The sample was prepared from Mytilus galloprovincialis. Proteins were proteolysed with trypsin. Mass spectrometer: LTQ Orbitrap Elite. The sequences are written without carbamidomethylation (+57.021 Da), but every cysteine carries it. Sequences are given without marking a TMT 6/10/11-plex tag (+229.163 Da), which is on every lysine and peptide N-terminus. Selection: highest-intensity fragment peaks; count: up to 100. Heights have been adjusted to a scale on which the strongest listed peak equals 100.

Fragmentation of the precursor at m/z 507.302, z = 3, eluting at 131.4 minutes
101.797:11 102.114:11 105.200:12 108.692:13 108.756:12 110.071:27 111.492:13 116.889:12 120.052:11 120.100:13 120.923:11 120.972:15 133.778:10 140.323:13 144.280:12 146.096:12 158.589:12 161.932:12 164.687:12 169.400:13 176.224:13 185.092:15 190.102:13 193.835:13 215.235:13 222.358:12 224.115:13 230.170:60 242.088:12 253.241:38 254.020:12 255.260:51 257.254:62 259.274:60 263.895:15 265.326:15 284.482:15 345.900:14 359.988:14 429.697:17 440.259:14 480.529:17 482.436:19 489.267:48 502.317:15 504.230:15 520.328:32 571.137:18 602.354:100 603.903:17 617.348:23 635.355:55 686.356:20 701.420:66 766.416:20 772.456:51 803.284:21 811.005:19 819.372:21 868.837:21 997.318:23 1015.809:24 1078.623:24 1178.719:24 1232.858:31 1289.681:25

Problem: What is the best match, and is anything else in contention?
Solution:
1) VCLVAIDGSK	secure, 99%

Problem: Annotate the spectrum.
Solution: 520.33 y3 +GSK, 635.36 y4 +D, 489.27 b2 +VC, 602.35 b3 +L, 701.42 b4 +V, 772.46 b5 +A, 502.32 y3-H2O, 617.35 y4-H2O, 230.17 cleaved tag